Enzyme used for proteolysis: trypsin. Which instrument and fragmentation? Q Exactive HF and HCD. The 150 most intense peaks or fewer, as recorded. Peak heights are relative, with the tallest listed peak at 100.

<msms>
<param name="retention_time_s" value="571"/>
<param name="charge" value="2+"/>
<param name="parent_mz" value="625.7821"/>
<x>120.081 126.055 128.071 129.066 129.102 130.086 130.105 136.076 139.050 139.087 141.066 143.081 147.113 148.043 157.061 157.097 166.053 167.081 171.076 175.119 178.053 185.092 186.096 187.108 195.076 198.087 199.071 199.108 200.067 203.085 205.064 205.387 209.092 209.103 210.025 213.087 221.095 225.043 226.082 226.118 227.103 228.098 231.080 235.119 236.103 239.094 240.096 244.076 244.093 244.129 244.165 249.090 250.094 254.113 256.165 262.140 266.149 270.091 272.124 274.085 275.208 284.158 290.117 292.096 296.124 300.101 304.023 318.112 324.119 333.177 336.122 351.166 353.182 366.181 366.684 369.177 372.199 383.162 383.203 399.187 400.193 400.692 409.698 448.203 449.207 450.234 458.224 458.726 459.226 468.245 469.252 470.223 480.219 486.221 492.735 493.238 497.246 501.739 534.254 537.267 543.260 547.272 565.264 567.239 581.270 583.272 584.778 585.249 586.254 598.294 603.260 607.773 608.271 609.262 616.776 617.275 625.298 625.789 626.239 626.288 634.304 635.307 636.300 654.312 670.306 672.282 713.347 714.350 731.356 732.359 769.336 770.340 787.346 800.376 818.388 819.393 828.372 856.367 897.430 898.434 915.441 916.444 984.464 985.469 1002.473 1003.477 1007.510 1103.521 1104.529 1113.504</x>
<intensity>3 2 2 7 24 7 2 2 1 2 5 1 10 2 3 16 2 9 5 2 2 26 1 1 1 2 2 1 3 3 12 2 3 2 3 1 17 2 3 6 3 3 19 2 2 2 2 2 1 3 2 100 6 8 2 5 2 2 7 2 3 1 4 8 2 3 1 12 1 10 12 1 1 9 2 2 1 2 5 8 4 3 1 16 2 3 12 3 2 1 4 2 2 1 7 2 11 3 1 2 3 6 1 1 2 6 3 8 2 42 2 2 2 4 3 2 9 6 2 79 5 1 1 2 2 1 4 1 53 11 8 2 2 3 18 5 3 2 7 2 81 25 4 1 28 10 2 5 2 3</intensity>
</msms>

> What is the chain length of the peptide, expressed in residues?
It has 12 residues.

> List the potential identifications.
#1 M[+15.9949]TSPSPSVDADK (very strong, 99%)

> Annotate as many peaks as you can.
y1-H2O+ (129.102) | y1-NH3+ (130.086) | y1-H2O+ M+1 (130.105) | y1+ (147.113) | b2-CH4SO+ (185.092) | b2-CH4SO+ M+1 (186.096) | int. SV (187.108) | a2+ (221.095) | b2-H2O+ (231.080) | y2-H2O+ (244.129) | b2+ (249.090) | b2+ M+1 (250.094) | y2+ (262.140) | int. PSV-H2O (266.149) | b3-CH4SO+ (272.124) | int. PSV (284.158) | b3-H2O+ (318.112) | y3+ (333.177) | b3+ (336.122) | y7++ (366.181) | y7++ M+1 (366.684) | b4-CH4SO+ (369.177) | int. PSVD (399.187) | int. PSVD M+1 (400.193) | y8++ (409.698) | y4+ (448.203) | y4+ M+1 (449.207) | y9++ (458.224) | y9++ M+1 (458.726) | y9++ M+2 (459.226) | int. PSPSV (468.245) | int. PSVDA (470.223) | y10-H2O++ (492.735) | y10-H2O++ M+1 (493.238) | y10++ (501.739) | y11-H2O++ (543.260) | y5+ (547.272) | int. PSPSVD (583.272) | int. PSVDAD (585.249) | int. PSVDAD M+1 (586.254) | prec-H2O++ (616.776) | prec-H2O++ M+1 (617.275) | y6+ (634.304) | y6+ M+1 (635.307) | y7-H2O+ (713.347) | y7-H2O+ M+1 (714.350) | y7+ (731.356) | y7+ M+1 (732.359) | y8-H2O+ (800.376) | y8+ (818.388) | y8+ M+1 (819.393) | y9-H2O+ (897.430) | y9-H2O+ M+1 (898.434) | y9+ (915.441) | y9+ M+1 (916.444) | y10-H2O+ (984.464) | y10-H2O+ M+1 (985.469) | y10+ (1002.473) | y10+ M+1 (1003.477) | y11+ (1103.521) | y11+ M+1 (1104.529)

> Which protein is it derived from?
Inactive protein-arginine deiminase type-6 (PADI6, Q6TGC4), residues 87 to 98.